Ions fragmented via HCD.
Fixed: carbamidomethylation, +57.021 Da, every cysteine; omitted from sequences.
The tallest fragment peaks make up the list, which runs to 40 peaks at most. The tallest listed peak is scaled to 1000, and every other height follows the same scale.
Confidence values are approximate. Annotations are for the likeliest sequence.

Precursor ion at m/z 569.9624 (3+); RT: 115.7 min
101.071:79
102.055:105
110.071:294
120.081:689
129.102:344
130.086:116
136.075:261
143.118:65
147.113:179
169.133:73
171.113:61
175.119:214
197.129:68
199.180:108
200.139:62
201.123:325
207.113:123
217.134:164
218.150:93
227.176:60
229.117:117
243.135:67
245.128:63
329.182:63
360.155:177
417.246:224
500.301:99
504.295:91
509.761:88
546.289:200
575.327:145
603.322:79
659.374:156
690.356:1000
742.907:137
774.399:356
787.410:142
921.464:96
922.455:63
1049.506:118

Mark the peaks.
101.071  immonium Q
102.055  immonium E
120.081  immonium F
129.102  y1-H2O
130.086  y1-NH3
147.113  y1
200.139  y2-H2O
201.123  y2-NH3
217.134  internal-PF-CO
218.150  y2
229.117  internal-DL
243.135  internal-LE
245.128  internal-PF
329.182  y3-NH3
360.155  internal-DPF
417.246  y4
504.295  b4
509.761  y9^2
546.289  y5
575.327  b5
659.374  y6
690.356  b6
774.399  y7
787.410  b7
921.464  y8
1049.506  b9

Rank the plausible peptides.
RLFSADPFDLEAQAK
Confidence: very strong, 99%
Could also be: none close